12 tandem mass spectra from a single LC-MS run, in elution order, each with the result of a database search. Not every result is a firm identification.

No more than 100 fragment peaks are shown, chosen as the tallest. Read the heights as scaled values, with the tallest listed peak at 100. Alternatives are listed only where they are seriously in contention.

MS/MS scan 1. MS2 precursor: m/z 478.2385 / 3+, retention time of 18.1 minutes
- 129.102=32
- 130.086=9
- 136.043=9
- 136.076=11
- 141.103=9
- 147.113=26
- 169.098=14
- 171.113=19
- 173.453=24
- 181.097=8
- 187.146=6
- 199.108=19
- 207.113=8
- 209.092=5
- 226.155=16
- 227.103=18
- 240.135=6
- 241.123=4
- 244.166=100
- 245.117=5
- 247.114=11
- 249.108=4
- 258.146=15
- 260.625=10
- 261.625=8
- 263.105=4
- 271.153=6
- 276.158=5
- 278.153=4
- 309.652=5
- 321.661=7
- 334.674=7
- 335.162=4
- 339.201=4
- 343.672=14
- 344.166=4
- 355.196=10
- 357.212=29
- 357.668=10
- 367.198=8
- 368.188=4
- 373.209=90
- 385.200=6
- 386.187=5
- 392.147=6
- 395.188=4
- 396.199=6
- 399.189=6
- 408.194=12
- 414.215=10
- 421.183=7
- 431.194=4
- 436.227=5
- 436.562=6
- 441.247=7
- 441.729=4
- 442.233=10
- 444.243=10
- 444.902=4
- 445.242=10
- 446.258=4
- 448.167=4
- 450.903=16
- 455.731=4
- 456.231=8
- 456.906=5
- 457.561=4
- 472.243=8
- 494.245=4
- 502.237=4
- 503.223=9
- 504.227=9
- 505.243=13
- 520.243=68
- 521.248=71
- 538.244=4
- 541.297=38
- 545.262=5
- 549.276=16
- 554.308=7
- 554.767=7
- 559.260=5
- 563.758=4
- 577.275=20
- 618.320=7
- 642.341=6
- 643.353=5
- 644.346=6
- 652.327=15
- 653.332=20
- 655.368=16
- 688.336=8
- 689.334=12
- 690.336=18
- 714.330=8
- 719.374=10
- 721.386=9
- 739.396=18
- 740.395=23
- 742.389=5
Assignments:
y2 244.166
y1-H2O 129.102
y1 147.113
b4 577.275
a4 549.276
y2-H2O 226.155
y4 505.243
b6²⁺ 408.194
imm. Y 136.076
y6 719.374
b5²⁺ 357.668
b3 414.215
y1-NH3 130.086
b5 714.330
p-H2O³⁺ 472.243
y5 618.320
y4-CH4SO 441.247
b6-H2O²⁺ 399.189
b3-H2O 396.199
p-CH4SO³⁺ 456.906
b4-H2O 559.260
b8²⁺ 538.244
b7-H2O²⁺ 455.731
Candidates:
1) (+42.01)-TRNYHTLM(+15.99)NPK, likely, 70%

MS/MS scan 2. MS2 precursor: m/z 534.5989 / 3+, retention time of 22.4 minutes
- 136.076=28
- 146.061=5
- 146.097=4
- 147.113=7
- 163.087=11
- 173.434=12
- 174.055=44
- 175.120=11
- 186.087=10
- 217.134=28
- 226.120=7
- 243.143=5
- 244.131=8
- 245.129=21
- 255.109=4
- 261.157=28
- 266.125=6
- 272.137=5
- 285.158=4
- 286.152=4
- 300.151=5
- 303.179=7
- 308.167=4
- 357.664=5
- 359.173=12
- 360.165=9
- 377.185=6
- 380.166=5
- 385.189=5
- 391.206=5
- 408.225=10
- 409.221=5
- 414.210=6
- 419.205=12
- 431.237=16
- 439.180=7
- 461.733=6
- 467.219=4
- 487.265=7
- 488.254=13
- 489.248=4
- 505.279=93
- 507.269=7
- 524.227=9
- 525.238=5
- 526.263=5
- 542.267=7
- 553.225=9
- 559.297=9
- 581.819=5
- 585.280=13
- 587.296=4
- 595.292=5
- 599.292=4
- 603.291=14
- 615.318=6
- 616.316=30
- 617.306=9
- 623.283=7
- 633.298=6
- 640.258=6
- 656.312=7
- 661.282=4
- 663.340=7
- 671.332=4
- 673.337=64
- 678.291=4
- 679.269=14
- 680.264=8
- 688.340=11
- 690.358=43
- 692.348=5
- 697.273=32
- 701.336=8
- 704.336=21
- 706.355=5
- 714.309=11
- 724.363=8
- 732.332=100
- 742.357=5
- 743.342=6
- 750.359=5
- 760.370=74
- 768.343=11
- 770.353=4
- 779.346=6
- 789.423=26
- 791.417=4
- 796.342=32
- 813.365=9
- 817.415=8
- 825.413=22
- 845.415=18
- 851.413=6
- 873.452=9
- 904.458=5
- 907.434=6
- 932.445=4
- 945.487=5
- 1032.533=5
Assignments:
y4 505.279
y6-NH3 673.337
y6 690.358
b7-NH3 697.273
b8-NH3 796.342
y5-NH3 616.316
y2 261.157
y7 789.423
y4-NH3 488.254
int PFN 359.173
b7 714.309
a1 163.087
y3 408.225
b5-NH3 553.225
b8 813.365
y2-NH3 244.131
y1 147.113
y4-H2O 487.265
int AGH 266.125
b6-NH3 640.258
y14²⁺ 706.355
int AGHN 380.166
y10 1032.533
int VGQ 285.158
b13²⁺ 671.332
Candidates:
1) W(+3.99)AGHNSGVVGQPFNK, probable, 90%
Calculated monoisotopic mass: 1600.7746 Da
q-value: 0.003

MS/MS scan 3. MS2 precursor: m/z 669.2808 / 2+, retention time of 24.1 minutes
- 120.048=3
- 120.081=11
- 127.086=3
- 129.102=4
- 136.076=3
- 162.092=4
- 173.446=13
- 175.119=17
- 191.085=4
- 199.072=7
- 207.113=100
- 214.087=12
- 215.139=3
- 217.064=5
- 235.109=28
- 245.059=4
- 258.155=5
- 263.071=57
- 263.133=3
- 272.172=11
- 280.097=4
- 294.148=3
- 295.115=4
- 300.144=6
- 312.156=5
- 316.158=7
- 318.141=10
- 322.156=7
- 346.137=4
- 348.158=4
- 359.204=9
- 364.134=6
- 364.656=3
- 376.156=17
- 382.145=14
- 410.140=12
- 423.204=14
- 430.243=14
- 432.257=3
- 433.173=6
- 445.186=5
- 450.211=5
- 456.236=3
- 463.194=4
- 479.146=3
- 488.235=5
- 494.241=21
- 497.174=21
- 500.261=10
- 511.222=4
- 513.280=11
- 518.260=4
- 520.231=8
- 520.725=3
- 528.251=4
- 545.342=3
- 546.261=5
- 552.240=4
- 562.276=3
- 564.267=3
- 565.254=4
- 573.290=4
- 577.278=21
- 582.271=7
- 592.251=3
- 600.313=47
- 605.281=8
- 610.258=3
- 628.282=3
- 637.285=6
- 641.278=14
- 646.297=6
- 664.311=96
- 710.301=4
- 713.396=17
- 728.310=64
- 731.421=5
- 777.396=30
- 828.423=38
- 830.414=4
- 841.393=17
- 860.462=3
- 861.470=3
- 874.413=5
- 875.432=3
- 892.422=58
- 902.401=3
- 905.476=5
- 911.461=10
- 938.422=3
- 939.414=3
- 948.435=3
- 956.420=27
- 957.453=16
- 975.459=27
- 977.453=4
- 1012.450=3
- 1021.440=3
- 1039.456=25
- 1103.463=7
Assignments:
a2 207.113
y6 728.310
b2 235.109
y8 956.420
y9-CH4SO 1039.456
b4 497.174
y7 841.393
y1 175.119
int M(+15.99)DL 376.156
b3 382.145
y5 641.278
int FM(+15.99)D 410.140
imm. F 120.081
y9-CH4SO²⁺ 520.231
y9 1103.463
b4-CH4SO 433.173
p-CH4SO²⁺ 637.285
b3-H2O 364.134
b5-CH4SO 546.261
y6-H2O 710.301
y9²⁺ 552.240
b5-H2O 592.251
b5 610.258
y8-H2O 938.422
y6²⁺ 364.656
Candidates:
1) SFM(+15.99)DLSM(+31.99)ATMR, possible, 45%
2) SFM(+15.99)DLSMATM(+31.99)R, possible, 40%
The site of the modification is ambiguous.

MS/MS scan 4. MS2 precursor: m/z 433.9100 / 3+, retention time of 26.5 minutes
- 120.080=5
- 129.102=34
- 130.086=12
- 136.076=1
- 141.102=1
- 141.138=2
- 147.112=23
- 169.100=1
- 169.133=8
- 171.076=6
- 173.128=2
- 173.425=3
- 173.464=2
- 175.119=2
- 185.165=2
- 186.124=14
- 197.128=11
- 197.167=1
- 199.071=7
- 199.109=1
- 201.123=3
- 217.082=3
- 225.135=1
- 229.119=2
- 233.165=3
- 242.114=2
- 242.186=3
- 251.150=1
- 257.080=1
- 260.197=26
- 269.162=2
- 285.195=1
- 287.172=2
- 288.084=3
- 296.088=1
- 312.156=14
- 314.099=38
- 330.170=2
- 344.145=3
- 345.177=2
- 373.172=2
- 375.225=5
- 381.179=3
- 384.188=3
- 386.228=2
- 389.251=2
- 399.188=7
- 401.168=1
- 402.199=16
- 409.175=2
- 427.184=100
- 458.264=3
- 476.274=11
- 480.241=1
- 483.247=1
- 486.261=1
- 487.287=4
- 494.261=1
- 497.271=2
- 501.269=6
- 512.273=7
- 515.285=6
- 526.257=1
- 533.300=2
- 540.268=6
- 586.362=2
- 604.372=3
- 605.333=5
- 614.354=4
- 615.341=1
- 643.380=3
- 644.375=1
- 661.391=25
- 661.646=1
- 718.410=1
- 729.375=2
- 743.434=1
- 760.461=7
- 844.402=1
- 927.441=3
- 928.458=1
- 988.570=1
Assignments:
b4 427.184
y1-H2O 129.102
y2 260.197
y6 661.391
y1 147.112
int GKTD 402.199
b3 312.156
int GK 186.124
y1-NH3 130.086
b2 197.128
y4 476.274
a2 169.133
a5 512.273
int TD-H2O 199.071
y7 760.461
a4 399.188
b5 540.268
y3 375.225
y2-H2O 242.186
y5 604.372
y4-H2O 458.264
int DL-CO 201.123
int GDD 288.084
y6-H2O 643.380
int DDL 344.145
int TD 217.082
y5-H2O 586.362
int KTD 345.177
b4-H2O 409.175
int GKT 287.172
int DL 229.119
int GKT-H2O 269.162
int GDDL 401.168
int VGK 285.195
y9 988.570
y7-NH3 743.434
Candidates:
1) (+26.02)-IGDDLVGKTDLK, probable, 90%
Calculated monoisotopic mass: 1298.7082 Da
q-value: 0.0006

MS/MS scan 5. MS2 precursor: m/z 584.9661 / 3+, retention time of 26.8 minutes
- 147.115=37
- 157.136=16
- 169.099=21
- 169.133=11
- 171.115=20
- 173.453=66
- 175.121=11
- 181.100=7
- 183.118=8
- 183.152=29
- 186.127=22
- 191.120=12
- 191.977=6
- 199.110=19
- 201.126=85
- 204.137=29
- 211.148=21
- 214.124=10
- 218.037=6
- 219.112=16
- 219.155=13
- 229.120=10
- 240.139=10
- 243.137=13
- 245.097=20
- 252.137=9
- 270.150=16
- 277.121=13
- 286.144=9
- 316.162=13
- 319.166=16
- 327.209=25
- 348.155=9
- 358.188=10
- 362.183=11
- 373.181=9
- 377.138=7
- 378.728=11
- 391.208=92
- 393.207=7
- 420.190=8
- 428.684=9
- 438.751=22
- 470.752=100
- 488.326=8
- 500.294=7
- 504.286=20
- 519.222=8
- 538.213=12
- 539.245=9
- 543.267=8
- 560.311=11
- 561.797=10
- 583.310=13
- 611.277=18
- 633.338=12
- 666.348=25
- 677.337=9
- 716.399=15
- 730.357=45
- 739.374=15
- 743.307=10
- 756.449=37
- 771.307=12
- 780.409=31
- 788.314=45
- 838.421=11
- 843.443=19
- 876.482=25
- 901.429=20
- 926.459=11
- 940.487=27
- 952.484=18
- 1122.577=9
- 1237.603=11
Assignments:
y1 147.115
y2 204.137
y2-H2O 186.127
a2 171.115
b2 199.110
y8 952.484
y5 611.277
y3 319.166
b3 270.150
y6 739.374
y7 838.421
y11 1237.603
y10²⁺ 561.797
y10 1122.577
b3-H2O 252.137
b2-H2O 181.100
Candidates:
1) TPAFVDAVNVKYEN(+0.98)GK, confident, 99%
Calculated monoisotopic mass: 1751.8730 Da
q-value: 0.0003

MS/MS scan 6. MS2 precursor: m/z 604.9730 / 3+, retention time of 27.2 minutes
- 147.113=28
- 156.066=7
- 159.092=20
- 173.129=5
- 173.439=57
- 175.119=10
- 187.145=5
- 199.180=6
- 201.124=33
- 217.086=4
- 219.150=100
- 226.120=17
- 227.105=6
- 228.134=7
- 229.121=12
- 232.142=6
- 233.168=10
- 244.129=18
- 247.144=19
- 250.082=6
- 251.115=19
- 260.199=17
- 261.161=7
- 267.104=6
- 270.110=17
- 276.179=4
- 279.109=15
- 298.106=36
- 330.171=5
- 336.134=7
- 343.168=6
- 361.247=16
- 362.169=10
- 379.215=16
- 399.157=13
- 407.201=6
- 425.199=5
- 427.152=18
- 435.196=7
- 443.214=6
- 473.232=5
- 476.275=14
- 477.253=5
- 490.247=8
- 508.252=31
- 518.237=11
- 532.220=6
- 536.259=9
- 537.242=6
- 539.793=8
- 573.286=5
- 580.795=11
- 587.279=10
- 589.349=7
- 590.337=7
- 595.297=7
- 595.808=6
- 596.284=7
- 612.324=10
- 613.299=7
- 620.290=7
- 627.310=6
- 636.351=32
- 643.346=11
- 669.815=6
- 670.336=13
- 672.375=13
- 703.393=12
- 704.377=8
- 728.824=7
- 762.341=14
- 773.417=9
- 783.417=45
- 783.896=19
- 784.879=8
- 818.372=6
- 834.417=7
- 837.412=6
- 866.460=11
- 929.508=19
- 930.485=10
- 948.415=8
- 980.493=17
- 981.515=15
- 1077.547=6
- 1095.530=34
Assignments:
a2 219.150
y9 1095.530
y1 147.113
y13²⁺ 783.896
b2 247.144
y8 980.493
y2 260.199
y3 361.247
y4 476.275
y6 703.393
y7 866.460
y10²⁺ 612.324
b3 362.169
y5 589.349
int VDID 443.214
Candidates:
1) FVDIDKN(+0.98)NYNIDTIK, likely, 75%
2) FVDIDKNN(+0.98)YNIDTIK, unlikely, 25%
The site of the modification is ambiguous.

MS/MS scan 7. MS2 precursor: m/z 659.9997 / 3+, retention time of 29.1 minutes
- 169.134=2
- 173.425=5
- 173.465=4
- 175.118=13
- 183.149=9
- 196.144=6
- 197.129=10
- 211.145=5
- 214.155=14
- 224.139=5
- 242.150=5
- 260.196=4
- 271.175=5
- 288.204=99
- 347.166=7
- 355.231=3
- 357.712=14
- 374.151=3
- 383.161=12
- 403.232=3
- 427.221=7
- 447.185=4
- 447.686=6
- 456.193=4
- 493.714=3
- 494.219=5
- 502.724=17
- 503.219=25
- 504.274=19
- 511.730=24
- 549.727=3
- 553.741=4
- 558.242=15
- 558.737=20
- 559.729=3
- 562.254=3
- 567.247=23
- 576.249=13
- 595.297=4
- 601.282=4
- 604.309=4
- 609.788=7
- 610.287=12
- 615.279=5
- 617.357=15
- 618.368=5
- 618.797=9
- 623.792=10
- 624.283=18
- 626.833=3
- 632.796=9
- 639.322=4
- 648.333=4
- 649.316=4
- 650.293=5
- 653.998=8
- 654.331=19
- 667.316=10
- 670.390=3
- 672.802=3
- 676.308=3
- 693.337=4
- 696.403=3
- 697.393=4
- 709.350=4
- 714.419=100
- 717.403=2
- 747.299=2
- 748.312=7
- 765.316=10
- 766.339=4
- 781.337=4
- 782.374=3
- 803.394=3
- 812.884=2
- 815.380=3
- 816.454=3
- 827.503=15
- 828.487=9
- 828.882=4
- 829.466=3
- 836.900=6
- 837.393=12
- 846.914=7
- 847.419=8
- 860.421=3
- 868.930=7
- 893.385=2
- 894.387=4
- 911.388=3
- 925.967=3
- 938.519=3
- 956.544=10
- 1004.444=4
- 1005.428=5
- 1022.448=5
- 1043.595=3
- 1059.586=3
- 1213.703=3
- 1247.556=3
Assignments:
y6 714.419
y2 288.204
b8-NH3²⁺ 503.219
b8²⁺ 511.730
b9-H2O²⁺ 567.247
p-NH3³⁺ 654.331
y4 504.274
b10-NH3²⁺ 624.283
b8-H2O²⁺ 502.724
y7 827.503
y5 617.357
y6²⁺ 357.712
a2 214.155
b9²⁺ 576.249
y1 175.118
b14-NH3²⁺ 837.393
b10-H2O²⁺ 623.792
y8 956.544
b6 765.316
int LP-CO 183.149
b10²⁺ 632.796
p-H2O³⁺ 653.998
int PITD 427.221
y14²⁺ 868.930
b14-H2O²⁺ 836.900
b8 1022.448
b8-NH3 1005.428
int LP 211.145
b5 650.293
b2 242.150
b2-H2O 224.139
y2-NH3 271.175
b8-H2O 1004.444
y6-NH3 697.393
y3 403.232
y6-H2O 696.403
y10 1213.703
y8-H2O 938.519
b11-NH3²⁺ 672.802
y14-NH3²⁺ 860.421
b10-NH3 1247.556
b3 355.231
b6-H2O 747.299
Candidates:
1) QLLEQDEKELPITDLR, carrying a calcium ion in place of two protons (+37.947 Da) at an undetermined site, probable, 90%

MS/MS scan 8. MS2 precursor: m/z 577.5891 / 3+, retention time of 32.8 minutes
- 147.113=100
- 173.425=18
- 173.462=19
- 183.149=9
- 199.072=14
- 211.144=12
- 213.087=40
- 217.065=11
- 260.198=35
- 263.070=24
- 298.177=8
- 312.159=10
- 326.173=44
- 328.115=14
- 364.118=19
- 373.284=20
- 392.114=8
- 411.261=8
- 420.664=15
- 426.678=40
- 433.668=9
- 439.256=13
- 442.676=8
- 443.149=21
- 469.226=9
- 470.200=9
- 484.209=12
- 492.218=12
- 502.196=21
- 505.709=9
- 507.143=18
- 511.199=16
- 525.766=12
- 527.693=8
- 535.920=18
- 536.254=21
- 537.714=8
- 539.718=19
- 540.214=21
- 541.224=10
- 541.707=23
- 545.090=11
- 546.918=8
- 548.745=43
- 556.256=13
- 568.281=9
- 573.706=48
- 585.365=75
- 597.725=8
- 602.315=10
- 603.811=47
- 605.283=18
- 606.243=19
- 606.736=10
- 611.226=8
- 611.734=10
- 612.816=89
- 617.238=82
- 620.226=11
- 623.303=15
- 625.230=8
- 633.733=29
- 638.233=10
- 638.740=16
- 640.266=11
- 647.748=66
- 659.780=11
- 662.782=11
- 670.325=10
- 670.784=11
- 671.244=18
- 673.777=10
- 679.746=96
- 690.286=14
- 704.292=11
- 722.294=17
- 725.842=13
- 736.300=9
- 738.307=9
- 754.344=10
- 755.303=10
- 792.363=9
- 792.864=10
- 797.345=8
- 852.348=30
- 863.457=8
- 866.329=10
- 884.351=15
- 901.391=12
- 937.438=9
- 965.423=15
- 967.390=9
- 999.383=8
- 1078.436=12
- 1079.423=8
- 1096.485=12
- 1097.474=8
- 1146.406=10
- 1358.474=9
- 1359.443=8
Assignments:
y1 147.113
y10²⁺ 612.816
y5 585.365
y10-H2O²⁺ 603.811
int DPL 326.173
y2 260.198
b2 263.070
y3 373.284
a3 364.118
b4 507.143
b2-CH4SO 199.072
b3-CH4SO 328.115
p-CH4SO³⁺ 556.256
y12-H2O²⁺ 725.842
int DPLL 439.256
y7 901.391
int PLLYD(+37.95) 640.266
b9 1146.406
y13²⁺ 13C 792.864
y11²⁺ 670.325
y13²⁺ 792.363
b11 1358.474
b3 392.114
Candidates:
1) M(+15.99)DEDPLLYDPDIIK with a calcium ion in place of two protons (+37.947 Da) (unlocalised), probable, 90%

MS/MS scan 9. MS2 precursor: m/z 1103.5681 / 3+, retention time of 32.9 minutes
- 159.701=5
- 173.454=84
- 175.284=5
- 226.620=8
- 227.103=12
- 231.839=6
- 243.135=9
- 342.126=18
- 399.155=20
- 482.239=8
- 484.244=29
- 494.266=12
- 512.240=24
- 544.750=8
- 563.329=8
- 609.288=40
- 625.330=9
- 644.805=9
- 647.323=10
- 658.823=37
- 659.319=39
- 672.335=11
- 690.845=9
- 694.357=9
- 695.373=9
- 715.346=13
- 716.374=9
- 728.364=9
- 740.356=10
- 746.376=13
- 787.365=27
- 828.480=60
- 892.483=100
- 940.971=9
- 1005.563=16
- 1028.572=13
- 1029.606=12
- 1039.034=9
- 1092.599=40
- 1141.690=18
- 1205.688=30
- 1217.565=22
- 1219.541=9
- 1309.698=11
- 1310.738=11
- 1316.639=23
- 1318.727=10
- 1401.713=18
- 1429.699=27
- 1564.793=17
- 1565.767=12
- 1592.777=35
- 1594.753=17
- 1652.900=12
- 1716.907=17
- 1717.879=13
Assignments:
y8 892.483
y8-CH4SO 828.480
b10²⁺ 609.288
y10 1092.599
b11²⁺ 13C 659.319
b11²⁺ 658.823
b13 1592.777
y11 1205.688
b6 787.365
b12 1429.699
int PEDGI 512.240
b11 1316.639
b10 1217.565
int PEDG 399.155
y11-CH4SO 1141.690
a13 1564.793
y16 1716.907
y9 1005.563
y4 494.266
int PE 227.103
b5 672.335
int LE 243.135
Candidates:
1) KREEEN(+0.98)STLEVIYPEDGIISIPSTIM(+15.99)TVK, probable, 85%
Calculated monoisotopic mass: 3307.6745 Da
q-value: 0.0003

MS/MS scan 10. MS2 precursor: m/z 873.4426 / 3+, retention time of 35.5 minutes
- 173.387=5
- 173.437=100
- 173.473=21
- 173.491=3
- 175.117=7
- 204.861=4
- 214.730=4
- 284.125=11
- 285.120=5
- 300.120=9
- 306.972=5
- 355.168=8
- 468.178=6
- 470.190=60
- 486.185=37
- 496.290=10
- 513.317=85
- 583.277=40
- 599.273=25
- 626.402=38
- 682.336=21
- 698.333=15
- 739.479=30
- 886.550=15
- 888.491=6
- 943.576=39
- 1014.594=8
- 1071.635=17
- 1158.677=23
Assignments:
y5 513.317
y9 943.576
y6 626.402
b5 486.185
y7 739.479
b6 599.273
y12 1158.677
y11 1071.635
y8 886.550
b7 698.333
y5-NH3 496.290
b3 300.120
y10 1014.594
y1 175.117
b5-H2O 468.178
Candidates:
1) (+42.01)-AGEADLVIAGGTESM(+15.99)SGAGFILPGAIR, likely, 80%

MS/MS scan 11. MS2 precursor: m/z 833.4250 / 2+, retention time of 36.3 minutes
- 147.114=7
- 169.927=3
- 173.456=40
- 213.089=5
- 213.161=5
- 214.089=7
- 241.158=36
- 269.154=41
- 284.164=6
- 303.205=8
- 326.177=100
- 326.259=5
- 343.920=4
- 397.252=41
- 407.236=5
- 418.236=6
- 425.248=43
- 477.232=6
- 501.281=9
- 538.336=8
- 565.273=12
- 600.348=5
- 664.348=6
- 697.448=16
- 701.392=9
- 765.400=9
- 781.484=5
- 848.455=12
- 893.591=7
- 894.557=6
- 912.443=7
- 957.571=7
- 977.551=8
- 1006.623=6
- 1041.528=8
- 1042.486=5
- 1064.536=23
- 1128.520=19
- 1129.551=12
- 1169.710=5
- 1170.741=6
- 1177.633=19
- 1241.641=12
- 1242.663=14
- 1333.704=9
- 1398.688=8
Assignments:
b3 326.177
b4 425.248
a4 397.252
b2 269.154
a2 241.158
y10-CH4SO 1064.536
y11-CH4SO 1177.633
y10 1128.520
y5 565.273
y11 1241.641
y7-CH4SO 701.392
y7 765.400
y3 303.205
b5 538.336
y1 147.114
y8 912.443
y6 664.348
y4 418.236
int VL 213.161
b4-H2O 407.236
Candidates:
1) (+26.02)-IEGVLSEFTVM(+15.99)DGVK, probable, 90%
Calculated monoisotopic mass: 1664.8331 Da
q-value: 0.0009

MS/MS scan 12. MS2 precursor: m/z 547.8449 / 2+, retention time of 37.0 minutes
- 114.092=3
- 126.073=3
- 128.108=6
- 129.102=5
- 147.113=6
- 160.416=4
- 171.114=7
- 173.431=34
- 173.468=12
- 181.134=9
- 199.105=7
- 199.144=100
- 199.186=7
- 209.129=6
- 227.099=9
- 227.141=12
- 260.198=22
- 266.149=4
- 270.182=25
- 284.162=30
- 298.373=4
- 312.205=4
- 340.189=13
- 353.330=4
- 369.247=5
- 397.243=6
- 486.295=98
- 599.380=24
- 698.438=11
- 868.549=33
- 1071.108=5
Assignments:
a2 199.144
y4 486.295
y8 868.549
b3 284.162
int GLV 270.182
y5 599.380
y2 260.198
int IPE 340.189
b2 227.141
y6 698.438
int IG 171.114
b4 397.243
b2-H2O 209.129
y1 147.113
y1-H2O 129.102
b3-H2O 266.149
Candidates:
1) (+42.01)-AIGLVIPELK, probable, 85%
Calculated monoisotopic mass: 1093.6747 Da
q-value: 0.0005

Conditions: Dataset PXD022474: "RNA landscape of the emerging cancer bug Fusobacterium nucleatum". Biological source: Fusobacterium nucleatum subsp. nucleatum ATCC 23726. Peptides were produced with trypsin as the protease. MS instrument: Orbitrap Fusion | fragmentation: HCD.